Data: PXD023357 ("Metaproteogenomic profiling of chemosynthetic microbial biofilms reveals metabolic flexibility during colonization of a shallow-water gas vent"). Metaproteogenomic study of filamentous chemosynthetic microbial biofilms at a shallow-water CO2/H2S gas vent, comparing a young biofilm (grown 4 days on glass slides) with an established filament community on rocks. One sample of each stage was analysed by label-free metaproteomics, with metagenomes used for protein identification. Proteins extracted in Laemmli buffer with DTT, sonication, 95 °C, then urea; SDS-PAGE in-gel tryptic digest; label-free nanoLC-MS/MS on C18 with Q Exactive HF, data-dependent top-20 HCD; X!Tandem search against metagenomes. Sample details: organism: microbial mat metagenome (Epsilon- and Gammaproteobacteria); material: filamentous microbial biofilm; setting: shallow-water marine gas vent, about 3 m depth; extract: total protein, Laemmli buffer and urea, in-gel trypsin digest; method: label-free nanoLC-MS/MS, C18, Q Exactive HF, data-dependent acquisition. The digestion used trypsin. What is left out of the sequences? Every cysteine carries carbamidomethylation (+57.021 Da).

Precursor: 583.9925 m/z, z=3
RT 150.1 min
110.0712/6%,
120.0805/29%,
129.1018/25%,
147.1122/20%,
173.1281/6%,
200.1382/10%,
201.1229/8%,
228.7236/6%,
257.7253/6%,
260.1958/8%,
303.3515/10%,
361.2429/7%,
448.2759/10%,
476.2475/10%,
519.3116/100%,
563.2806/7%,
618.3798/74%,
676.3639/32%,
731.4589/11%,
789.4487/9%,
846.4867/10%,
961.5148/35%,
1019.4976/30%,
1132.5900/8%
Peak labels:
147.1122 y1
260.1958 y2
361.2429 y3
448.2759 y4
519.3116 y5
618.3798 y6
731.4589 y7
846.4867 y8
961.5148 y9
200.1382 b2
476.2475 b4
563.2806 b5
676.3639 b6
789.4487 b7
1019.4976 b9
1132.5900 b10
129.1018 y1-H2O
173.1281 int(SL-CO)
201.1229 int(SL)
120.0805 Imm-F
Best match: AKFESLIDDLVASTIK
Probability correct: 99%
Other contenders: nothing close
Formula: C79H132N18O26 | Calculated mass: 1748.9560 Da | Error: -0.2 ppm | Explained intensity: 94% | Cleavages seen: 13 of 15 | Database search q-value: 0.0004 | Stretches of unproven order: A1-K2, F3-E4